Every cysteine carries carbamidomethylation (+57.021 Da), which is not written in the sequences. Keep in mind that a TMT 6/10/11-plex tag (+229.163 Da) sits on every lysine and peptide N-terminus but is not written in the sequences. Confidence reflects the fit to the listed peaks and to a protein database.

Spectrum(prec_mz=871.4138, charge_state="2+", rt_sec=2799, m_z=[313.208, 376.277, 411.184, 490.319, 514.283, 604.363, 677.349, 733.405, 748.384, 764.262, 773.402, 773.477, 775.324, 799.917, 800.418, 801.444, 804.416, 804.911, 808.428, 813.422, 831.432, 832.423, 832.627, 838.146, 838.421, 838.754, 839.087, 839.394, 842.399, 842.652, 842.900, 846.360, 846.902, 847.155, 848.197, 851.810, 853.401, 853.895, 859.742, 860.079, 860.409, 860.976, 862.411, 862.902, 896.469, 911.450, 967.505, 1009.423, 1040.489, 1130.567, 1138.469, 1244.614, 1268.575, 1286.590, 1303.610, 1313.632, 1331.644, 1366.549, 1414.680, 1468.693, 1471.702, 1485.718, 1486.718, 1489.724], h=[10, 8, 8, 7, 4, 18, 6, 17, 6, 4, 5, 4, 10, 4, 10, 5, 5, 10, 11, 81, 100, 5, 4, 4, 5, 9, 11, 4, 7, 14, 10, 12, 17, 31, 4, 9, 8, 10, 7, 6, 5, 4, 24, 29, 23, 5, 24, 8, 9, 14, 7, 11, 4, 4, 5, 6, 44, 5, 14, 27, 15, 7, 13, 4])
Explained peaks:
376.277	y1
411.184	b1
490.319	y2
514.283	b3-H3PO4
604.363	y3
677.349	b4-H3PO4
733.405	y4
748.384	b5-H3PO4
775.324	b4
846.360	b5
862.411	precursor-H2O²⁺
862.902	precursor-NH3²⁺
896.469	y5
911.450	b6-H3PO4
967.505	y6
1009.423	b6
1040.489	b7-H3PO4
1130.567	y7
1138.469	b7
1244.614	y8
1268.575	b9-H3PO4
1313.632	y9-H2O
1331.644	y9
1366.549	b9
Best hit: T[Phospho]SNYAYENNK
Conf.: probable
Lower-ranked matches: TS[Phospho]NYAYENNK - unlikely
Mods: phosphorylation on T1
Mass error: +0.3 ppm
Explained intensity: 38%
Backbone bonds with an ion: 9 of 9
Species: Plasmodium falciparum
Observed mass: 1740.813 Da

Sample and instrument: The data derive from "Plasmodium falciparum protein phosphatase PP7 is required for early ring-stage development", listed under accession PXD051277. The biological source of the sample is Plasmodium falciparum 3D7. Enzyme: trypsin. The fragmentation method was CID, and the measurements were made on Orbitrap Eclipse.